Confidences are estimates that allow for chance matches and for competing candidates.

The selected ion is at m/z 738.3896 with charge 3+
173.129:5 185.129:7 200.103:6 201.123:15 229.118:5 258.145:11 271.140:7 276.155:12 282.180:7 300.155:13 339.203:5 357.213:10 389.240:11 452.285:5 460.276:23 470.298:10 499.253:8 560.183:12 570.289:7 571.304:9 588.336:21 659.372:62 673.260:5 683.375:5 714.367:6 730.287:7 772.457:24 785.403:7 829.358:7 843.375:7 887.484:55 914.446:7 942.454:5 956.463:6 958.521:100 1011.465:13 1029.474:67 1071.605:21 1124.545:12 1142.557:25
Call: ISVGIEDAEDLIADLAQALEK (confidence 0.99)
Mods: none
Chemical formula: C96H161N23O36
Precursor mass error: -0.2 ppm
Matched intensity: 90%
Bond coverage: 16 of 20
Protein match: Aminotransferase class I/II-fold pyridoxal phosphate-dependent enzyme (GPY51_20790, A0A6L9JU52)
Residues: 361-381
Organism: Photorhabdus laumondii
Neutral mass: 2212.147 Da
Ion assignments:
m/z 276.155: y2
m/z 389.240: y3
m/z 460.276: y4
m/z 588.336: y5
m/z 659.372: y6
m/z 772.457: y7
m/z 887.484: y8
m/z 958.521: y9
m/z 1071.605: y10
m/z 201.123: b2
m/z 357.213: b4
m/z 470.298: b5
m/z 714.367: b7
m/z 785.403: b8
m/z 914.446: b9
m/z 1029.474: b10
m/z 1142.557: b11
m/z 258.145: y2-18
m/z 571.304: y5-17
m/z 282.180: b3-18
m/z 339.203: b4-18
m/z 452.285: b5-18
m/z 1011.465: b10-18
m/z 1124.545: b11-18
m/z 173.129: a2
m/z 185.129: internal-IA
m/z 200.103: internal-AQ
m/z 229.118: internal-DL
m/z 271.140: internal-AQA
m/z 300.155: internal-GIE

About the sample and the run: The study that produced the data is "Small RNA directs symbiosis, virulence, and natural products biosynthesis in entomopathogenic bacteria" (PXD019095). The sample originates from Photorhabdus laumondii. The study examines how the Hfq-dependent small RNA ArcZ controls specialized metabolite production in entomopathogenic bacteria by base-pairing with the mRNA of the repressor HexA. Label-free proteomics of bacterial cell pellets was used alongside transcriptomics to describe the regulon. The enzyme used for digestion was trypsin. Run on Q Exactive.